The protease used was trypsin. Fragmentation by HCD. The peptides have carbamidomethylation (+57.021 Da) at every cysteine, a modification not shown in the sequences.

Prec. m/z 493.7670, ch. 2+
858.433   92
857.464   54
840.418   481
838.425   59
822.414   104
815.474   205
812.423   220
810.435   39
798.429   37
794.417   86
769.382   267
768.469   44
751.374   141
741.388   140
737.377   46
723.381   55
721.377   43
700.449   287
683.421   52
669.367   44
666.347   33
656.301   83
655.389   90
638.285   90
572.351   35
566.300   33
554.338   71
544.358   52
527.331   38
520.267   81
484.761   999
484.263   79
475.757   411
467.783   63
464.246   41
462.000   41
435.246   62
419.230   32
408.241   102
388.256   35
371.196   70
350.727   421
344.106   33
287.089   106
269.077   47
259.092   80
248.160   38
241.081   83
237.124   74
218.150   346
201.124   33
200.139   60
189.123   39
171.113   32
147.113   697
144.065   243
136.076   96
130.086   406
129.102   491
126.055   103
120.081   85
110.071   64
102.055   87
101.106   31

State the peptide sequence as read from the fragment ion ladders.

Precursor record: m/z 493.7670 | charge 2+ | neutral mass 985.519 Da.

For the y series, read from the C-terminus and start from water plus a proton (19.018):
y1 147.113: +128.095 = K
y2 218.150: +71.037 = A
y4 388.256: +170.106 = a gap that may be A + V, or G + L/I (this step gives no order)
y5 544.358: +156.102 = R
y? 700.449: +156.091 = a gap that may be R, or G + V (this step gives no order)
y? 815.474: +115.025 = D
Gap from the last y ion to MH+: 171.05 = a gap that may be G + N (this step gives no order)

Start at 1.007 (a proton) and follow the b series from the N-terminus:
b? 287.089: +286.082 = a gap that this step does not resolve
b? 344.106: +57.017 = G
b? 656.301: +312.195 = a gap consistent with R + R
b? 769.382: +113.081 = L/I
b? 840.418: +71.036 = A
MH+ minus water minus the last b ion: 128.10 = K

Across the two ladders, b 344.106 to the complement of y 544.358: 99.07 = V
Across the two ladders, b 656.301 to the complement of y 388.256: 57.02 = G

Sequence with mass gaps: [gap 171.05]DGVRGLAK. I and L are not distinguished.

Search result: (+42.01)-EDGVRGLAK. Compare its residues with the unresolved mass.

171.05 = (+42.01)-E (calculated 171.053)
Total: 985.519 Da calculated, 985.519 Da from the precursor.

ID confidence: near certain
Explained peaks: [(147.113, "y1+"), (218.150, "y2+"), (388.256, "y4+"), (544.358, "y5+"), (700.449, "y7+"), (350.727, "y7++"), (815.474, "y8+"), (408.241, "y8++"), (287.089, "b2+"), (344.106, "b3+"), (656.301, "b6+"), (769.382, "b7+"), (840.418, "b8+"), (129.102, "y1-H2O+"), (130.086, "y1-NH3+"), (200.139, "y2-H2O+"), (201.124, "y2-NH3+"), (527.331, "y5-NH3+"), (683.421, "y7-NH3+"), (269.077, "b2-H2O+"), (638.285, "b6-H2O+"), (751.374, "b7-H2O+"), (822.414, "b8-H2O+"), (144.065, "a1+"), (259.092, "a2+"), (741.388, "a7+"), (812.423, "a8+"), (484.761, "precursor-H2O++"), (171.113, "GL internal"), (101.106, "immonium K"), (102.055, "immonium E")]